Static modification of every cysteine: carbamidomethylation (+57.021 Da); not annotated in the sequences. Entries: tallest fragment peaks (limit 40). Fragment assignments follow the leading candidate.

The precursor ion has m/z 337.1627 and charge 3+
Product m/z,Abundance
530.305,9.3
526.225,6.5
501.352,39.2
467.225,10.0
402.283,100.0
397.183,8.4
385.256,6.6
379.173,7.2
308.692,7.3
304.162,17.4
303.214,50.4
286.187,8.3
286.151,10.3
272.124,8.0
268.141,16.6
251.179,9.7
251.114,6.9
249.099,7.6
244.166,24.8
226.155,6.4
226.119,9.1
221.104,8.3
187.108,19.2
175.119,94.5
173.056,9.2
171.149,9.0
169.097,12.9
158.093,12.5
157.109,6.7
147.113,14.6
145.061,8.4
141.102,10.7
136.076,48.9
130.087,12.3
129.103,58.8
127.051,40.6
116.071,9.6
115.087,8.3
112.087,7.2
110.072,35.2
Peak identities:
y1: 175.12
y2: 304.16
y3: 467.23
b4++: 272.12
y1-H2O: 157.11
y1-NH3: 158.09
y2-H2O: 286.15
b2-NH3: 268.14
b3-NH3: 397.18
b4-NH3: 526.23
imm(R-NH3): 112.09
imm(Y): 136.08
Proposed peptide: QREEYER [95%]
PTMs: none
Chemical formula: C41H64N14O16
Monoisotopic mass: 1008.4625 Da
Intensity explained: 31%
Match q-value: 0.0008
From protein: Nucleoprotein TPR (Tpr, F6ZDS4)
Location: 514-520
Organism: Mus musculus
Residues whose order the peaks leave open: Q1-E4

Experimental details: Sample organism: Mus musculus. Recorded for this sample: strain: C57BL/6J; material: isolated lung alveolar type 2 cells; genotype: Sftpc I73T knock-in with Emc3 deletion in AT2 cells (I73T/CreERT;Emc3 flox/flox). Digest: trypsin. Fragmentation was carried out by HCD, with Q Exactive HF as the instrument.